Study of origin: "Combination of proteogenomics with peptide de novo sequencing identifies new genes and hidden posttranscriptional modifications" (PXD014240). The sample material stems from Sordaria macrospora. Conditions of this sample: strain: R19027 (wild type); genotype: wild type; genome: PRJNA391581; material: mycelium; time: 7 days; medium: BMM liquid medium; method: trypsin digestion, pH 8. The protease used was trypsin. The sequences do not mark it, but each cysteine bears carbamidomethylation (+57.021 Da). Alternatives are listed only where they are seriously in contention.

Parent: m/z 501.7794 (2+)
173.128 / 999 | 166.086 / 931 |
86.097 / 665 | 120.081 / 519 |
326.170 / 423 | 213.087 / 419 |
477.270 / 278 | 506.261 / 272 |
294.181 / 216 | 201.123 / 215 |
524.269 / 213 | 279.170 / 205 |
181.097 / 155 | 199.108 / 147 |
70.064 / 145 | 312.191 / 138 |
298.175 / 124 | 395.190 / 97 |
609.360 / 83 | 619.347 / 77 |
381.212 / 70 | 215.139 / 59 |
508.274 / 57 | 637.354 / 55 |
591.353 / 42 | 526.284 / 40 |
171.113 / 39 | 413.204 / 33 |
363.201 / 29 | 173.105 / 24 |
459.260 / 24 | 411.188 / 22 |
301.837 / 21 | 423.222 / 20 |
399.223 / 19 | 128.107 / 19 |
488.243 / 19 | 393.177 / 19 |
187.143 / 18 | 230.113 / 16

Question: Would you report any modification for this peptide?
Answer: None.

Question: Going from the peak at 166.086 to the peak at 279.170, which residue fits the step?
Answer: The difference is 113.084, which corresponds to leucine or isoleucine (L/I), residue mass 113.084.

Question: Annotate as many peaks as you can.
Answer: y1 +F 166.086, y2 +L 279.170, b2 +DP 213.087, b3 +I 326.170, b6 +LGL 609.360, b6-H2O 591.353, a3 298.175, internal LG 171.113, internal LGLD 399.223, imm. P 70.064, imm. L/I 86.097, imm. F 120.081

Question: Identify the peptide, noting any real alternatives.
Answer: DPILGLDLF
Estimated confidence: firm

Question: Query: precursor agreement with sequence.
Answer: m/z (calc) = 501.7790; error = +0.9 ppm.